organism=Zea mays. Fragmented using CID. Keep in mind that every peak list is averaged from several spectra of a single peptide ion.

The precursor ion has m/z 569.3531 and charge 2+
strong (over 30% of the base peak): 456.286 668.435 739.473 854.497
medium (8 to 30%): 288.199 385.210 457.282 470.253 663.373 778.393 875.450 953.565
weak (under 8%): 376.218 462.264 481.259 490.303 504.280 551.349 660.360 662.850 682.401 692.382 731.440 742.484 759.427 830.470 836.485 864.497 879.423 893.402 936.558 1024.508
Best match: ALVN[+0.9840]AVIPAIR
Assignment confidence: firm
Formula: C52H92N14O14
Calculated monoisotopic mass: 1136.6917 Da
Bonds covered: 6 of 10
Labelled peaks:
- y2+, 288.199
- y4+, 456.286
- y6+, 668.435
- y7+, 739.473
- y8+, 854.497
- y9+, 953.565
- b5+, 470.253
- b7+, 682.401
- y4+ isotope, 457.282